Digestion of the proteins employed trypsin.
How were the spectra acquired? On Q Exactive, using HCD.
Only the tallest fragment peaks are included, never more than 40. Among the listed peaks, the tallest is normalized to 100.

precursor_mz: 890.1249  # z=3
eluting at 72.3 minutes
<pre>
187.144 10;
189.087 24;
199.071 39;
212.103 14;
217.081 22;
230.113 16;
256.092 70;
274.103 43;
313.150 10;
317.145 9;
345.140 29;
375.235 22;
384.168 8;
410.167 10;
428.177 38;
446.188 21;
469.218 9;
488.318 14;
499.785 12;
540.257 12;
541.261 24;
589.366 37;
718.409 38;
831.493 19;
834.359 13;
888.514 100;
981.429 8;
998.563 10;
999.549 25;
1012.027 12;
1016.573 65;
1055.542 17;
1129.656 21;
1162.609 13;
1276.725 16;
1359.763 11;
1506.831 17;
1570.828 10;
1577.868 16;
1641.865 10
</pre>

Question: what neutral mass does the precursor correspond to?
2667.353 Da. Working: subtract the proton mass 1.00728 from the m/z, then multiply by 3.

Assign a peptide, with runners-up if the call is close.
DTGATISPFHAFM[+15.9949]FLQGLETLSLR, probability 99%

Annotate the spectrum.
m/z 189.09: a2
m/z 199.07: b2-H2O
m/z 212.10: int(TGA-H2O)
m/z 217.08: b2
m/z 230.11: int(TGA)
m/z 256.09: b3-H2O
m/z 274.10: b3
m/z 317.15: a4
m/z 345.14: b4
m/z 375.24: y3
m/z 428.18: b5-H2O
m/z 446.19: b5
m/z 469.22: int(SPFH)
m/z 488.32: y4
m/z 499.79: y9-H2O++
m/z 541.26: b6-H2O
m/z 589.37: y5
m/z 718.41: y6
m/z 831.49: y7
m/z 888.51: y8
m/z 998.56: y9-H2O
m/z 999.55: y9-NH3
m/z 1012.03: y17++
m/z 1016.57: y9
m/z 1055.54: y18++
m/z 1129.66: y10
m/z 1162.61: y20++
m/z 1276.73: y11
m/z 1359.76: y12-CH4SO
m/z 1506.83: y13-CH4SO
m/z 1570.83: y13
m/z 1577.87: y14-CH4SO
m/z 1641.87: y14

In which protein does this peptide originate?
L-methionine gamma-lyase (mgl_2, C7GAZ7), residues 277 to 300.

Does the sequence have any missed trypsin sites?
It has none.

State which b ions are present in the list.
b2, b3, b4 and b5.